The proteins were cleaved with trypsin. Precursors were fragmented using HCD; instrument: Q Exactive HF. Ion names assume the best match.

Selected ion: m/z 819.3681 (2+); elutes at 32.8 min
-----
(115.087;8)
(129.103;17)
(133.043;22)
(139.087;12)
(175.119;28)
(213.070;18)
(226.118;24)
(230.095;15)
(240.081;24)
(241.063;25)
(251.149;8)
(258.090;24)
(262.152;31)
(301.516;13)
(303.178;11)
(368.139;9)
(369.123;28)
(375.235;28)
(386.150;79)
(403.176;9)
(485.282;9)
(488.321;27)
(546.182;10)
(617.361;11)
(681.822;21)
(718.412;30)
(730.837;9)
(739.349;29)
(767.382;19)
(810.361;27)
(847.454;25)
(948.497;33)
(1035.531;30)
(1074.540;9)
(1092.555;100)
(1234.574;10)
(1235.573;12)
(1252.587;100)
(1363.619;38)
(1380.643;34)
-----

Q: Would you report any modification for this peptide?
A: Yes - carbamidomethylation on C1 and carbamidomethylation on C4.

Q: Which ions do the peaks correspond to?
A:
y1: 175.119
y2: 262.152
y3: 375.235
y4: 488.321
y5: 617.361
y6: 718.412
y7: 847.454
y8: 948.497
y9: 1035.531
y10: 1092.555
y11: 1252.587
y12: 1380.643
y13++: 739.349
b2: 258.090
b3: 386.150
b4: 546.182
y10-H2O: 1074.540
y11-H2O: 1234.574
y11-NH3: 1235.573
y12-NH3: 1363.619
y12-H2O++: 681.822
y13-NH3++: 730.837
b2-H2O: 240.081
b3-H2O: 368.139
b3-NH3: 369.123
a1: 133.043
a2: 230.095
precursor-H2O++: 810.361
int. PQ: 226.118

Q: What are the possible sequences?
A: C[Carbamidomethyl]PQC[Carbamidomethyl]GSTETELLSR (near certain)

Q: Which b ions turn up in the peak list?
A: b2, b3 and b4.

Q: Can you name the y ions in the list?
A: y1, y2, y3, y4, y5, y6, y7, y8, y9, y10, y11, y12 and y13.